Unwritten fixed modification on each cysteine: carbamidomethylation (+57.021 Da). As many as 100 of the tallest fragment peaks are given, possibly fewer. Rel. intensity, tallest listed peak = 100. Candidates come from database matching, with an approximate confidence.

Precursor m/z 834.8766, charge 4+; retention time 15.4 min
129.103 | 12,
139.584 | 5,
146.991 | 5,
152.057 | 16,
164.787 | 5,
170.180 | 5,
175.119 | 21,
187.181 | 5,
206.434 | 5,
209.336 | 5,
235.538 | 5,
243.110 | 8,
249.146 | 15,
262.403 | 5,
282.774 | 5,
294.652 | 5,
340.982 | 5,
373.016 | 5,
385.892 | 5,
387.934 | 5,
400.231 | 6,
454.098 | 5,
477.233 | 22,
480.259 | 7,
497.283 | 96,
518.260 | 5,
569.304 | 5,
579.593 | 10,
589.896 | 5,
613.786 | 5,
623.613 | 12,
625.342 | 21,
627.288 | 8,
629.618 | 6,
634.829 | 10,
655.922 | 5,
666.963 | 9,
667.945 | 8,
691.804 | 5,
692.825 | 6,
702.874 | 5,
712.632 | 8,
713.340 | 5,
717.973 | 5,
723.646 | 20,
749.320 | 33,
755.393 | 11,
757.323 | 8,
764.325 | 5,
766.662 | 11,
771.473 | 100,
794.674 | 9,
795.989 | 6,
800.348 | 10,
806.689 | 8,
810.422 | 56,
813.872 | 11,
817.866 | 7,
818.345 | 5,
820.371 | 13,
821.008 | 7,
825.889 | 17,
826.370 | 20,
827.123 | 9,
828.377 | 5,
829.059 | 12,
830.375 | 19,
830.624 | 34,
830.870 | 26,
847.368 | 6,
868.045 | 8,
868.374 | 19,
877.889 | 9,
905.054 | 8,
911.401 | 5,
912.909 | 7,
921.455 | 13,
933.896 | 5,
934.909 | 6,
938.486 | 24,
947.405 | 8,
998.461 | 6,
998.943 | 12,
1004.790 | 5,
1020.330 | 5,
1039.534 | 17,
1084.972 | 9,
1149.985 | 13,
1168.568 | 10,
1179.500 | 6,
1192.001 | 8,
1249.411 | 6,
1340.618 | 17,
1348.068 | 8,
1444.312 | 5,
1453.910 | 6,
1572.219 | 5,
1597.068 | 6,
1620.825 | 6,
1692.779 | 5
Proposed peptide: [+43.0058]-QRQPREDGNEEDKENQGDETQGQQPPQR, 0.99
Molecular formula: C130H206N48O56 | Theoretical neutral mass: 3335.4747 Da | Error: +0.8 ppm | Intensity explained: 49% | Backbone bonds with an ion: 15 of 27 | Protein match: Y-box-binding protein 1 (YBX1, P67809) | Stretches of unproven order: Q1-D7, G8-E10, K13-E14, G17-D18, G22-Q23, P26-Q27
Fragment matches: 175.119 (y(1)), 400.231 (y(3)), 497.283 (y(4)), 249.146 (y(4)^2), 625.342 (y(5)), 810.422 (y(7)), 938.486 (y(8)), 1039.534 (y(9)), 1168.568 (y(10)), 1340.618 (y(12)), 477.233 (b(7)^2), 627.288 (b(10)^2), 691.804 (b(11)^2), 749.320 (b(12)^2), 877.889 (b(14)^2), 934.909 (b(15)^2), 623.613 (b(15)^3), 998.943 (b(16)^2), 1084.972 (b(18)^2), 723.646 (b(18)^3), 766.662 (b(19)^3), 800.348 (b(20)^3), 947.405 (b(24)^3), 480.259 (y(4)-NH3), 921.455 (y(8)-NH3), 847.368 (y(15)-H2O^2), 1348.068 (b(23)-NH3^2), 830.375 (precursor-H2O^4), 830.624 (precursor-NH3^4), 243.110 (internal-NQ), 830.870 (precursor-NH3^4 M+1)

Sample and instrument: Sample from Homo sapiens. The sample was digested using trypsin. Fragmentation was carried out by HCD.